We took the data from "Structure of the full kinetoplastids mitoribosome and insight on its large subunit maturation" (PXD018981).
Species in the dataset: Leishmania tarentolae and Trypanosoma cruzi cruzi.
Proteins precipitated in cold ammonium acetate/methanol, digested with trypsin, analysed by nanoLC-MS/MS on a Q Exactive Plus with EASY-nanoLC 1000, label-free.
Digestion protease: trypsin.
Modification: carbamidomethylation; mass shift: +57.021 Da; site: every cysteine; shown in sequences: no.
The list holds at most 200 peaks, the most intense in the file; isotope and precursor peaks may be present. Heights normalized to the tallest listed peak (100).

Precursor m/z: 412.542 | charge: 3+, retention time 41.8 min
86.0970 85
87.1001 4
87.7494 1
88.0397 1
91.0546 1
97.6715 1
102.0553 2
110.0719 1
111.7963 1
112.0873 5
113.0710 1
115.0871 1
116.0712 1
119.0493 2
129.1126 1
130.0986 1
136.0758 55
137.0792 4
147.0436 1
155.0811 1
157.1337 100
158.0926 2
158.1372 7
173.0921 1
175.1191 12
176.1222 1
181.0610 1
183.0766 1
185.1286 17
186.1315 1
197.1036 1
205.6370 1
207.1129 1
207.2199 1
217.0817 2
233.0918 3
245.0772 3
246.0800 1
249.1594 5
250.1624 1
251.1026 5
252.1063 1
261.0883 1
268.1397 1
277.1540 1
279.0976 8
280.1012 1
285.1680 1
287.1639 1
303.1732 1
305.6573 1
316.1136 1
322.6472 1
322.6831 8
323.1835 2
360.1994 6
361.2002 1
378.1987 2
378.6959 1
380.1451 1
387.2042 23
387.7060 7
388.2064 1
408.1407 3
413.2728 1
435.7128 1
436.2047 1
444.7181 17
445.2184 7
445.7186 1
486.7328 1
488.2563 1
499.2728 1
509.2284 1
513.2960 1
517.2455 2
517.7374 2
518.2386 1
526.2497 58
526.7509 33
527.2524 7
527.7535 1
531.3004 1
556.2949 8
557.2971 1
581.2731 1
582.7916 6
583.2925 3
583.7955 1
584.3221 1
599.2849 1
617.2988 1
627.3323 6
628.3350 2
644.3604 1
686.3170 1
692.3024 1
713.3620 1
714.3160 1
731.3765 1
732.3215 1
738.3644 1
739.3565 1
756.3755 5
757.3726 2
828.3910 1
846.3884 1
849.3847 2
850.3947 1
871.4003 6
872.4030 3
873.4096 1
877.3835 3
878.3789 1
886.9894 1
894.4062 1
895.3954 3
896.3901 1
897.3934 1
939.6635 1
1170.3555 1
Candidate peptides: {"ALYDEAGRGQR": "99%"}
PTMs: none | Chemical formula: C51H82N18O18 | Theoretical neutral mass: 1234.6054 Da | Explained intensity: 92% | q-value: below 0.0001 | Protein match: Enoyl-CoA hydratase/isomerase domain-containing protein (LtaPh_3633800, A0A640KUU3) | Residues: 1015-1025 | Neutral mass: 1234.604 Da | Residues the ladder does not order: G7-R8, G9-Q10
Annotated peaks: imm L/I (86.0970) | imm L/I M+1 (87.1001) | imm D (88.0397) | imm E (102.0553) | imm R-NH3 (112.0873) | imm R (129.1126) | imm Y (136.0758) | imm Y M+1 (137.0792) | a2 (157.1337) | y1-NH3 (158.0926) | a2 M+1 (158.1372) | y1 (175.1191) | y1 M+1 (176.1222) | b2 (185.1286) | b2 M+1 (186.1315) | internal DE-CO (217.0817) | internal DE (245.0772) | internal DE M+1 (246.0800) | internal LY-CO (249.1594) | internal LY-CO M+1 (250.1624) | internal YD-CO (251.1026) | internal YD-CO M+1 (252.1063) | internal LY (277.1540) | internal YD (279.0976) | internal YD M+1 (280.1012) | y2-H2O (285.1680) | y5 2+ (287.1639) | internal DEA (316.1136) | y6 2+ (322.6831) | y6 2+ M+1 (323.1835) | y3 (360.1994) | y3 M+1 (361.2002) | y7-H2O 2+ (378.1987) | y7 2+ (387.2042) | y7 2+ M+1 (387.7060) | y7 2+ M+2 (388.2064) | internal YDE (408.1407) | y8-H2O 2+ (435.7128) | y8-NH3 2+ (436.2047) | y8 2+ (444.7181) | y8 2+ M+1 (445.2184) | y8 2+ M+2 (445.7186) | y4-NH3 (499.2728) | y9-H2O 2+ (517.2455) | y9-NH3 2+ (517.7374) | y9-NH3 2+ M+1 (518.2386) | y9 2+ (526.2497) | y9 2+ M+1 (526.7509) | y9 2+ M+2 (527.2524) | y9 2+ M+3 (527.7535) | y5-NH3 (556.2949) | y5-NH3 M+1 (557.2971) | y10 2+ (582.7916) | y10 2+ M+1 (583.2925) | y10 2+ M+2 (583.7955) | y6-NH3 (627.3323) | y6-NH3 M+1 (628.3350) | y6 (644.3604) | y7-NH3 (756.3755) | y7-NH3 M+1 (757.3726) | y8-NH3 (871.4003) | y8-NH3 M+1 (872.4030) | y8-NH3 M+2 (873.4096)